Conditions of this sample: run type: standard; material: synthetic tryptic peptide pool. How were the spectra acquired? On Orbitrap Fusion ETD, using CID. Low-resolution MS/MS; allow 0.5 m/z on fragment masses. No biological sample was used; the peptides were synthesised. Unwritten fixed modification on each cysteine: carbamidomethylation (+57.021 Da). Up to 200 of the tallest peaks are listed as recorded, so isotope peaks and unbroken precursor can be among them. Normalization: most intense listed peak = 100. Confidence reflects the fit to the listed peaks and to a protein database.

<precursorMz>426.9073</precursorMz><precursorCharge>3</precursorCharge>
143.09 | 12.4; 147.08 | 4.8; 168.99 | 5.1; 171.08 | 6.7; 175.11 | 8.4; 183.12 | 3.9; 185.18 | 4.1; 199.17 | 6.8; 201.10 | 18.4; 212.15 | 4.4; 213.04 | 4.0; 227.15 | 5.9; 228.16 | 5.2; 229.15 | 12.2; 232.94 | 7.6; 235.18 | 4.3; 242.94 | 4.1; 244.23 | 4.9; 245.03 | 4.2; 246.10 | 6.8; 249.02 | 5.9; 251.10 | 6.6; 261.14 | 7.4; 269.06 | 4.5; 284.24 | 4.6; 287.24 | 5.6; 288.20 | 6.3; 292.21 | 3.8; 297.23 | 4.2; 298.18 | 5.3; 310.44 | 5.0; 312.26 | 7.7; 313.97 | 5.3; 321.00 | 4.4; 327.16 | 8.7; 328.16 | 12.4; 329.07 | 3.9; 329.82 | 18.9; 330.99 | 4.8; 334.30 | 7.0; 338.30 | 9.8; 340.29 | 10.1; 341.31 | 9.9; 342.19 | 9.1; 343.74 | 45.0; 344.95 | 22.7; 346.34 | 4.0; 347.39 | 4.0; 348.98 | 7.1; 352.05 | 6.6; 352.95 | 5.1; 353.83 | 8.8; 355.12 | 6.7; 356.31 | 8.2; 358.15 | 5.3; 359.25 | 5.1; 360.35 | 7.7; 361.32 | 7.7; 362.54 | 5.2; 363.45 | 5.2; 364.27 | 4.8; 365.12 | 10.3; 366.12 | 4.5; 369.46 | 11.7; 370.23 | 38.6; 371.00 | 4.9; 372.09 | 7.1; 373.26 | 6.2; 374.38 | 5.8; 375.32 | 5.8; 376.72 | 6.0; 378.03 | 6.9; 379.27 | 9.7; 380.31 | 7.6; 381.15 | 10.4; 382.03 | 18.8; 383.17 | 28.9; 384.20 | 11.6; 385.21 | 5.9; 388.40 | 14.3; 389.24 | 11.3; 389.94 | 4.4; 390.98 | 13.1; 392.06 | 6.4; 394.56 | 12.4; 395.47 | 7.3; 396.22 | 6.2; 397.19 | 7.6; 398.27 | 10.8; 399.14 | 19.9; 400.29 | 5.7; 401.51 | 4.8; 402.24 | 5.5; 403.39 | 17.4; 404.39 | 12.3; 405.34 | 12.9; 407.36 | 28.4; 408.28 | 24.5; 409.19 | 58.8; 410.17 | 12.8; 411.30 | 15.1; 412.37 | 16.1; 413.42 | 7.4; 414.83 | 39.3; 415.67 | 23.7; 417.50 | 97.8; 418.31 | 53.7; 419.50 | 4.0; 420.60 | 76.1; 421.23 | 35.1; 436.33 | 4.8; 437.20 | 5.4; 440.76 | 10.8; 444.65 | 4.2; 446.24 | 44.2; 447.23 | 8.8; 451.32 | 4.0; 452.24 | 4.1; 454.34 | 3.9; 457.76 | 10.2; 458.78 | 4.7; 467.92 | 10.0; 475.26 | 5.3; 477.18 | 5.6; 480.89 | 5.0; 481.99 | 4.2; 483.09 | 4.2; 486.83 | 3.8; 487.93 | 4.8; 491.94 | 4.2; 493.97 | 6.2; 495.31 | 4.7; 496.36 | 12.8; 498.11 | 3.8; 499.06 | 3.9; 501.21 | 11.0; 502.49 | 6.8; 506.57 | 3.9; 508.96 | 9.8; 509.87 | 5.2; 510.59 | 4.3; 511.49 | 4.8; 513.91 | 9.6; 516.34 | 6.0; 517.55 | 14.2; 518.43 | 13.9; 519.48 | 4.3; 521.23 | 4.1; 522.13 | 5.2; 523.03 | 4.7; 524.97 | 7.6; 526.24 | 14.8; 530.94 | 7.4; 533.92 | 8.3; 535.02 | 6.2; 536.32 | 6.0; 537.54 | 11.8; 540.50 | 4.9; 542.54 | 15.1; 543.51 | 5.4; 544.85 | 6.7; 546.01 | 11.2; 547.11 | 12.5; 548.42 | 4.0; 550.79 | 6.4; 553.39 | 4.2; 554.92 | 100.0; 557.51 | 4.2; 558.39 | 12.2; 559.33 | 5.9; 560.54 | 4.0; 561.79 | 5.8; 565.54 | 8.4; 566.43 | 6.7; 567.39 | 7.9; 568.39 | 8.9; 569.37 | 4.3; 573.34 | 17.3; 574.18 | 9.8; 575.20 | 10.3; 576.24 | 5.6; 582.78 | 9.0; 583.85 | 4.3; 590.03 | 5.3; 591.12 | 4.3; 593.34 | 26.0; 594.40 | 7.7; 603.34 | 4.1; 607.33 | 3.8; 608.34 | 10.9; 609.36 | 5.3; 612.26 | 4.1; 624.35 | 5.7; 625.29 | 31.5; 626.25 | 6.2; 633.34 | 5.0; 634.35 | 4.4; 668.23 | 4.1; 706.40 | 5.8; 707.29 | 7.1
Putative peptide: GLGHAHLFTVAR [99%]
PTMs: none; Mass error: +0.6 ppm; Backbone bonds with an ion: 8 of 11; Precursor neutral mass: 1277.700 Da; Order not fixed by the main ion series: G1-L2, A5-H6, V10-A11
Ion assignments:
- 554.92: y10^2
- 417.50: b8^2
- 343.74: b7^2
- 446.24: y4
- 370.23: y10^3
- 421.23: p-H2O^3
- 593.34: y5
- 573.34: b6
- 526.24: y9^2
- 517.55: b10^2 or y9-H2O^2
- 143.09: a2
- 365.12: b4
- 457.76: y8^2
- 467.92: b9^2
- 447.23: y4 M+1
- 353.83: y6^2
- 175.11: y1
- 594.40: y5 M+1